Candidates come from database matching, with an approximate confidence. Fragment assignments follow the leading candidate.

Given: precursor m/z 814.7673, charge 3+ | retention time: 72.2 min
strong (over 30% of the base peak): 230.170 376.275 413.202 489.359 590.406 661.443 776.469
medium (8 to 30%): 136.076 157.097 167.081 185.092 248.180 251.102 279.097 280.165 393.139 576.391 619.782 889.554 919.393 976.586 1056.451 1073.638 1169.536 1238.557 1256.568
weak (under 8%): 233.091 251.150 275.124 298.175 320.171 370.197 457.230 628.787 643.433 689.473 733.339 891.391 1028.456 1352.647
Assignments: 376.275 (y1), 489.359 (y2), 661.443 (y4), 590.406 (y3), 776.469 (y5), 230.170 (whole tag), 413.202 (PSLD internal), 136.076 (Y immonium), 1073.638 (y8), 185.092 (PS internal), 167.081 (PS-H2O internal), 393.139 (b3), 279.097 (b2), 1238.557 (b10-H2O), 976.586 (y7), 157.097 (PS-CO internal), 280.165 (SIP-H2O internal), 1056.451 (b8), 919.393 (b7), 889.554 (y6), 619.782 (b10-H2O++), 1169.536 (b9), 251.102 (a2), 1256.568 (b10), 1028.456 (a8), 628.787 (b10++), 275.124 (HH internal), 643.433 (y4-H2O), 251.150 (HL internal), 298.175 (SIP internal), 891.391 (a7)
Rank 1: YDNLEFHHLSIPSLDATLK(+229.16)
How sure: 0.99
Mods: a TMT 6/10/11-plex tag on K19
Theoretical neutral mass: 2441.2794 Da
Bond coverage: 14 of 18
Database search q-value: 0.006
Precursor neutral mass: 2441.280 Da

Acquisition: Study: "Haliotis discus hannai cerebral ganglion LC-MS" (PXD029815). This sample is of Haliotis discus hannai origin. Sample conditions: run type: fraction series; material: cerebral ganglion; time of day: 00:00 (group D) and 12:00 (group L) mixed in TMT set. Enzyme used for proteolysis: trypsin. Fragmentation was carried out by HCD, with LTQ FT as the instrument.